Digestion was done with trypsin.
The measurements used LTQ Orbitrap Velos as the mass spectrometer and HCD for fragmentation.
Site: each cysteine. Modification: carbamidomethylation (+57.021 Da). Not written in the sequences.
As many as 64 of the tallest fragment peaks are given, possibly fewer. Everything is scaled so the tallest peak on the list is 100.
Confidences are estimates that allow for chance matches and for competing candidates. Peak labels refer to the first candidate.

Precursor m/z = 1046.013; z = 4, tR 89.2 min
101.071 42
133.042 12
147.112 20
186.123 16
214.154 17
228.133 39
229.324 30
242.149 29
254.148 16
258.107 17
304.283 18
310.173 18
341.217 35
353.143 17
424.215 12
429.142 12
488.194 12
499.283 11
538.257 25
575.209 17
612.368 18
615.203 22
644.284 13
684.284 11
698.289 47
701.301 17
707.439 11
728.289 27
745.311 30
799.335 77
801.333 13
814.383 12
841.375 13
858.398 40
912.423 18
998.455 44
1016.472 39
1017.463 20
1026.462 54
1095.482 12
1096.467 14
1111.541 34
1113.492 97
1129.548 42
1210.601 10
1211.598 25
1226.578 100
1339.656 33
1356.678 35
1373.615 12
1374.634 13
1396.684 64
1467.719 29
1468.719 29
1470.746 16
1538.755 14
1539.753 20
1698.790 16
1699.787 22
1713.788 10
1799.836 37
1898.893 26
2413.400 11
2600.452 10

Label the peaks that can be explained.
y1 +K at 147.112, y2 +Y at 310.173, y3 +N at 424.215, y4 +N at 538.257, y5 +C at 698.289, y6 +T at 799.335, y7 +L at 912.423, y8 +N at 1026.462, y9 +S at 1113.492, y10 +L at 1226.578, y11 +I at 1339.656, y12 +G at 1396.684, y13 +A at 1467.719, y14 +A at 1538.755, y15 +C at 1698.790, y16 +T at 1799.836, y17 +V at 1898.893, b2 +QE at 258.107, b5 +GME at 575.209, b7 +GL at 745.311, b8 +L at 858.398, b10 +GT at 1016.472, b11 +L at 1129.548, b13 +VQ at 1356.678, y9-H2O at 1095.482, y9-NH3 at 1096.467, y27-NH3 2+ at 1468.719, b4-NH3 at 429.142, b6-NH3 at 615.203, b7-NH3 at 728.289, b8-NH3 at 841.375, b10-H2O at 998.455, b11-H2O at 1111.541, b12-H2O at 1210.601, b12-NH3 at 1211.598, a1 at 101.071, QL-CO internal at 214.154, VQ internal at 228.133, QL internal at 242.149, LVQ internal at 341.217, C(cam) immonium at 133.042, y14 M+1 at 1539.753, y15 M+1 at 1699.787

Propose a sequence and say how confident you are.
QEGMEGLLGTLVQLLGSDDINVVTCAAGILSNLTCNNYK, confident, 99%